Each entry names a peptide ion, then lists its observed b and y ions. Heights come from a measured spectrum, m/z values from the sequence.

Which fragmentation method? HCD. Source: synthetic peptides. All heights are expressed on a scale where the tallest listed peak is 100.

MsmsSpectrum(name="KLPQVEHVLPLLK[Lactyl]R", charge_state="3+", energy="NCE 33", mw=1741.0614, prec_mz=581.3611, ions=[(698.456, 100, "y5"), (750.948, 48, "y12^2"), (175.119, 45, "y1"), (811.540, 37, "y6"), (416.737, 34, "b7^2"), (910.608, 21, "y7"), (349.732, 20, "y5^2"), (524.337, 20, "y8^2"), (832.468, 17, "b7"), (1047.667, 16, "y8"), (466.272, 12, "b8^2"), (1176.710, 11, "y9"), (242.186, 10, "b2"), (601.403, 7, "y4"), (695.409, 7, "b6"), (488.319, 5, "y3"), (702.422, 5, "y11^2"), (807.490, 4, "y13^2"), (375.235, 4, "y2"), (1275.778, 4, "y10")])

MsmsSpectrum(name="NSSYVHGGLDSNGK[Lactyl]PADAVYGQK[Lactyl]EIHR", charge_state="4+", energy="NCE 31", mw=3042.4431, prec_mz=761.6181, ions=[(778.397, 100, "y13^2"), (1102.564, 47, "y8"), (202.082, 41, "b2"), (175.119, 37, "y1"), (939.501, 36, "y7"), (312.178, 23, "y2"), (551.786, 19, "y8^2"), (425.262, 18, "y3"), (1178.580, 17, "y21^2"), (729.870, 17, "y12^2"), (636.838, 14, "y10^2"), (554.305, 12, "y4"), (694.352, 12, "y11^2"), (601.320, 11, "y9^2"), (1288.555, 11, "b13"), (802.348, 10, "b8"), (373.167, 9, "b7^2"), (1296.644, 9, "y23^2"), (906.966, 8, "y15^2"), (688.305, 8, "b6"), (1555.786, 6, "y13"), (470.254, 5, "y7^2"), (519.267, 5, "y13^3"), (1387.696, 4, "y11"), (1201.632, 4, "y9"), (915.432, 4, "b9"), (441.743, 4, "y6^2"), (921.916, 3, "b18^2"), (882.479, 3, "y6"), (878.455, 2, "y14^2"), (745.326, 2, "b7"), (289.114, 2, "b3"), (1117.491, 1, "b11")])

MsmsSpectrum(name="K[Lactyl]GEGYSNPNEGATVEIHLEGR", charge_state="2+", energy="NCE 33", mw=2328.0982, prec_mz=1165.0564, ions=[(1521.766, 100, "y14"), (611.326, 53, "y5"), (1181.627, 50, "y11"), (853.453, 36, "y7"), (361.183, 27, "y3"), (232.140, 27, "y2"), (1424.713, 25, "y13"), (1053.569, 25, "y9"), (387.187, 24, "b3"), (474.267, 21, "y4"), (724.410, 21, "y6"), (1635.808, 17, "y15"), (761.386, 16, "y14^2"), (444.209, 15, "b4"), (175.119, 15, "y1"), (1124.606, 15, "y10"), (258.145, 14, "b2"), (808.347, 12, "b7"), (952.521, 12, "y8")])